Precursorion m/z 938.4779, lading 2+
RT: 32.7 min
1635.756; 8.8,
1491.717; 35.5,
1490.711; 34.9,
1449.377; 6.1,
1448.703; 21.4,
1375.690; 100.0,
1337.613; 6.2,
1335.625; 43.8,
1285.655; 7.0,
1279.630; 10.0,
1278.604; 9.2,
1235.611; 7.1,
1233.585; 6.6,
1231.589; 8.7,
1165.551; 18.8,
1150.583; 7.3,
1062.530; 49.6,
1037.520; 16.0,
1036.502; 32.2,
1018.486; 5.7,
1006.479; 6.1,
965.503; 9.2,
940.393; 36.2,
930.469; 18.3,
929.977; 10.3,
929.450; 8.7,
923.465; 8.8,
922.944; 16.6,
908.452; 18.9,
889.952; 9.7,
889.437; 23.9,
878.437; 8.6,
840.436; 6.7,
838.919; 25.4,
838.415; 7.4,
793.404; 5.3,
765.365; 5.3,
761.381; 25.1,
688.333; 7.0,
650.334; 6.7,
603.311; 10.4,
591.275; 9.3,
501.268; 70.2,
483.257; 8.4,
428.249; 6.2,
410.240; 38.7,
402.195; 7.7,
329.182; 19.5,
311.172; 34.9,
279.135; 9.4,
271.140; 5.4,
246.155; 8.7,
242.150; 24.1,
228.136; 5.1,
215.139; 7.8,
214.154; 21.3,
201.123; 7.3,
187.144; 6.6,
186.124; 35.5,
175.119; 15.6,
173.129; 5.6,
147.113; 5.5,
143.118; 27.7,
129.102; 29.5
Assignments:
y1	175.119
y2	246.155
y5	591.275
y7	761.381
y8	908.452
y9	1036.502
y10	1165.551
y12	1375.690
y12²⁺	688.333
y13	1490.711
y15²⁺	838.415
b2	201.123
b5	501.268
b8	840.436
b12	1285.655
y9-H2O	1018.486
b5-H2O	483.257
a2	173.129
prec-NH3²⁺	929.977
internal TGKD	402.195
y13 M+1	1491.717
Putative peptide: VTGKDPLEQFGISEEAR
Conf.: very strong, 99%
Modifications: none
Calculated mass: 1874.9374 Da
Error: +2.0 ppm
Source protein: Pleckstrin homology domain-containing family J member 1 (PLEKHJ1, Q9NW61)
Position in protein: 125-141
Taxon: Homo sapiens

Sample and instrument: Sample organism: Homo sapiens. Recorded for this sample: run type: fraction series; strain: MHCC97H; material: cells; health: hepatocellular carcinoma; method: Q Exactive, data-dependent LC-MS/MS; fraction: fraction 3. Peptide fragmentation: HCD.